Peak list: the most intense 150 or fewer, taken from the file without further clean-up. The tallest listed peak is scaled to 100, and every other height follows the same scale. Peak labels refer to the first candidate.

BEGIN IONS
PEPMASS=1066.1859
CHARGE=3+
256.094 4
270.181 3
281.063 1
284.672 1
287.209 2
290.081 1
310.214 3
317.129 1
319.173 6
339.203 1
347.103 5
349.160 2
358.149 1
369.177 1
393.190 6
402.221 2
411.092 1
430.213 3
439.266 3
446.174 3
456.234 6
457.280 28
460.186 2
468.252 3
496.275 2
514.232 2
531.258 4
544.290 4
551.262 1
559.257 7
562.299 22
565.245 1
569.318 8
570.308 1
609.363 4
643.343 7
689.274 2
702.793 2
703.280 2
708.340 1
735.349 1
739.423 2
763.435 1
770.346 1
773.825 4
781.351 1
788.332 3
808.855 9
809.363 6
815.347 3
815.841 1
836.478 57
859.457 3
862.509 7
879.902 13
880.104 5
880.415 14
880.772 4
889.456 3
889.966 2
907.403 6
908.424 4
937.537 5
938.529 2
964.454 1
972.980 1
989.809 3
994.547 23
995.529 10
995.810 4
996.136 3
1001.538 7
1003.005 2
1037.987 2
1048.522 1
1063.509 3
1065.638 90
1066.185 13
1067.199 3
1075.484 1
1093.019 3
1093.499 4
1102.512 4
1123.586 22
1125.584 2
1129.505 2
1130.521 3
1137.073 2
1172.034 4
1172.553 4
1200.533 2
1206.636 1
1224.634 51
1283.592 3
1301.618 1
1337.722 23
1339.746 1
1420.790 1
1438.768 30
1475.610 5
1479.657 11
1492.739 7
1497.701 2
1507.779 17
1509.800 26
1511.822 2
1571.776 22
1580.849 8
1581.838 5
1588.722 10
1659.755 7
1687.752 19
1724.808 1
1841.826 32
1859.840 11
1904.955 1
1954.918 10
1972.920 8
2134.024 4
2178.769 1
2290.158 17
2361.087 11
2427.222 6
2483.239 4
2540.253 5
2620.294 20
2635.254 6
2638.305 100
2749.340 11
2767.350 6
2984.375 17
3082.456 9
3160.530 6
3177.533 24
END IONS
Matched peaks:
319.173 y3 +GSR
456.234 y4 +H
569.318 y5 +L
739.423 y7 +GI
836.478 y8 +P
937.537 y9 +T
994.547 y10 +G
1123.586 y11 +E
562.299 y11^2
1224.634 y12 +T
1337.722 y13 +L
1438.768 y14 +T
1509.800 y15 +A
1580.849 y16 +A
859.457 y17^2 +H
1003.005 y20^2 +TGE
2290.158 y23 +GVE
2427.222 y24 +H
2638.305 y27 +PGG
2767.350 y28 +E
2984.375 y30 +GC[Carbamidomethyl]
270.181 b3 +LVG
430.213 b4 +C[Carbamidomethyl]
559.257 b5 +E
770.346 b8 +PGG
907.403 b9 +H
1063.509 b11 +GV
1479.657 b15
808.855 b16^2 +H
1687.752 b17 +A
879.902 b18^2 +A
1859.840 b19 +T
1972.920 b20 +L
1130.521 b23^2 +TEG
2361.087 b24 +T
1206.636 y12-H2O
1137.073 y23-NH3^2
2620.294 y27-H2O
2749.340 y28-H2O
1841.826 b19-H2O
1954.918 b20-H2O
1093.019 b22-H2O^2
1172.034 b24-H2O^2
402.221 a4
531.258 a5
1659.755 a17
1066.185 precursor^3
290.081 C[Carbamidomethyl]E internal
317.129 VGC[Carbamidomethyl] internal
347.103 GC[Carbamidomethyl]E internal
446.174 VGC[Carbamidomethyl]E internal
809.363 b16^2+i
Putative peptide: LVGC[Carbamidomethyl]EPGGHGVETGEHAATLTEGTPGILHGSR (high, 99%)
Backbone bonds with an ion: 22 of 31 | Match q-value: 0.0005 | Protein: Tryptophan synthase beta chain (trpB, A0ABY3ZAP8) | Location: 265-296 | Organism: Streptomyces rimosus | Neutral mass: 3195.536 Da | Order not shown by the fragments: L1-V2, P6-G8, G10-V11, T13-E15, G26-I27, G30-R32

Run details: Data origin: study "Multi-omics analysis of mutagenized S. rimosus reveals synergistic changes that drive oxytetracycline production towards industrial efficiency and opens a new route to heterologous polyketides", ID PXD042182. Sampled organism(s): Streptomyces rimosus subsp. rimosus. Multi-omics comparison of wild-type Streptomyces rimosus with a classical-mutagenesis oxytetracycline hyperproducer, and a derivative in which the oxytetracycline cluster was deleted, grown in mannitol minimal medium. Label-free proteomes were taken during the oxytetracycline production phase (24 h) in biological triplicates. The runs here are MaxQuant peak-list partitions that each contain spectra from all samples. Sample details: material: cells. Enzymatic digestion was performed using trypsin. Acquired on Q Exactive HF. Fragment peaks have been charge-reduced to 1+ wherever their charge could be determined.